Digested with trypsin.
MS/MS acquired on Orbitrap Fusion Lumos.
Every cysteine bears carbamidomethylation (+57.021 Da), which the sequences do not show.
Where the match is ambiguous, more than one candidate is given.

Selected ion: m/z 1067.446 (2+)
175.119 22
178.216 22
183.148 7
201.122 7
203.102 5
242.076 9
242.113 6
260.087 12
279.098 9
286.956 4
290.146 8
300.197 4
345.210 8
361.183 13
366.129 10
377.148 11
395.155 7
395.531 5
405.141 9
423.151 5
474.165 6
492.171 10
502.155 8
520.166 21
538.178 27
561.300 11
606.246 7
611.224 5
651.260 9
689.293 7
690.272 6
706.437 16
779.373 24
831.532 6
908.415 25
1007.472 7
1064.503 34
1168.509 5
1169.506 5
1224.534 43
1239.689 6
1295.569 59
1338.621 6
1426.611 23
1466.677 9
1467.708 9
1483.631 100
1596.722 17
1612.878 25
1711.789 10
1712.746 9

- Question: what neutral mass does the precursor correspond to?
  2132.877 Da, the result of (m/z minus 1.00728) times 2.

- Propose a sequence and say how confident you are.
  N[Deamidated]GSYDIGMACGVESMSLADR
Estimated confidence: 0.98

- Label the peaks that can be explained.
  y1 at 175.119, int SL at 201.122, b3-18 at 242.076, b3 at 260.087, int YD at 279.098, y2 at 290.146, y3 at 361.183, int SYD at 366.129, a4 at 395.155, b4-18 at 405.141, b4 at 423.151, b5-18 at 520.166, b5 at 538.178, y5 at 561.300, b6 at 651.260, b7-18 at 690.272, y7 at 779.373, y8 at 908.415, y9 at 1007.472, y10 at 1064.503, y11 at 1224.534, y12 at 1295.569, y13 at 1426.611, y14 at 1483.631, y15 at 1596.722

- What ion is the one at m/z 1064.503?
  Peak m/z 1064.503 -> y10: the last 10 residues (GVESMSLADR), charge 1+.

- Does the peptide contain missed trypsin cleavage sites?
  None present.